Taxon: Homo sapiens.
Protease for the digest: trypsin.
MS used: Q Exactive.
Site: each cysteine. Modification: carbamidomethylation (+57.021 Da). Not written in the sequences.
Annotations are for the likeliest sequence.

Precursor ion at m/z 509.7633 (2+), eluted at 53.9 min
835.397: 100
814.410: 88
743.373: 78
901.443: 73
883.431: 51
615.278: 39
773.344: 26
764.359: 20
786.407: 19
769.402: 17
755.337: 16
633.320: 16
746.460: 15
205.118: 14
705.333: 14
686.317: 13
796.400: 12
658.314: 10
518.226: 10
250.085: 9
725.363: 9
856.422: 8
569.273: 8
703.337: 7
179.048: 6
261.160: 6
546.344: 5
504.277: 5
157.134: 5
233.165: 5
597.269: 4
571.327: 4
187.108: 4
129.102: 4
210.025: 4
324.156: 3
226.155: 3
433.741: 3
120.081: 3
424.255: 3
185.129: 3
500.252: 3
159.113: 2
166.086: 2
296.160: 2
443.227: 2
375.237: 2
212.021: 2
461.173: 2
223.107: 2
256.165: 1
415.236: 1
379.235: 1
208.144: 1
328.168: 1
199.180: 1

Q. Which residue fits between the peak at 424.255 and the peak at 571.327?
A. The separation is 147.072, consistent with phenylalanine (F) at residue mass 147.068.

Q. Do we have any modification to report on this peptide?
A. No reportable modification.

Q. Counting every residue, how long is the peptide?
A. Residue count: 10.

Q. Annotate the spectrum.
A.
  205.12 y2 +SV
  226.16 b2 +KP
  424.26 b4 +PT
  571.33 b5 +F
  743.37 b7 +GD
  814.41 b8 +A
  901.44 b9 +S
  187.11 y2-18
  208.14 b2-18
  725.36 b7-18
  796.40 b8-18
  883.43 b9-18
  296.16 internal PPT
  443.23 internal PPTF
  500.25 internal PPTFG
  518.23 internal PTFGD
  615.28 internal PPTFGD
  120.08 imm(F)

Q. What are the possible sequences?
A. KPPTFGDASV, 99%

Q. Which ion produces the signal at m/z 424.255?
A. The ion b4 accounts for m/z 424.255: the first 4 residues (KPPT), charge 1+.

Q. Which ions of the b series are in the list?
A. b2, b4, b5, b7, b8 and b9.

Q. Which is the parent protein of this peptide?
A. ATP synthase F(1) complex subunit gamma, mitochondrial (ATP5F1C, P36542), residues 159 to 168.